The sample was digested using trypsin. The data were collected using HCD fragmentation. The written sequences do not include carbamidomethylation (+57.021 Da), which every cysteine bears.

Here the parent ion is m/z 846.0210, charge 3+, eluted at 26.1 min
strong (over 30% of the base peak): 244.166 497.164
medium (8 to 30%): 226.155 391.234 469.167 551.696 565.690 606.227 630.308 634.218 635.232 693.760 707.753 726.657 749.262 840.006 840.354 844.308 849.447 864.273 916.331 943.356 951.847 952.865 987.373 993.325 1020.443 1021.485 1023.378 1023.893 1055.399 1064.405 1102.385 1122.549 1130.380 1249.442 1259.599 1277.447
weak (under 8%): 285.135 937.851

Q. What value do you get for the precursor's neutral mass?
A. In daltons, 2535.041, from (m/z − 1.00728) × 3.

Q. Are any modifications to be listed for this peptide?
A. Reportable modification: yes; acetylation on the N-terminus.

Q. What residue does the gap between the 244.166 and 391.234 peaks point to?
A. Difference 147.068, in line with phenylalanine (F) (residue mass 147.068).

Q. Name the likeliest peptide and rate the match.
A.
- [Acetyl]-SDDHHDDEHFHTGDSGAAATFPK [0.99]

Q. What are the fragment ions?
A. 244.166 is y2+, 497.164 is b4+, 1021.485 is y11+, 951.847 is b17++, 1130.380 is b9+, 1277.447 is b10+, 226.155 is y2-H2O+, 987.373 is b18++, 391.234 is y3+, 469.167 is a4+, 864.273 is b7+, 1064.405 is b20-H2O++, 1122.549 is y12+, 565.690 is b9++, 993.325 is b8+, 634.218 is b5+, 840.006 is precursor-H2O+++, 707.753 is b11++, 630.308 is y13++, 749.262 is b6+, 849.447 is y9+, 916.331 is b16++, 1259.599 is y13+, 844.308 is b14++, 606.227 is a5+, 840.354 is precursor-NH3+++, 1102.385 is a9+, 1020.443 is y19++, 285.135 is HF internal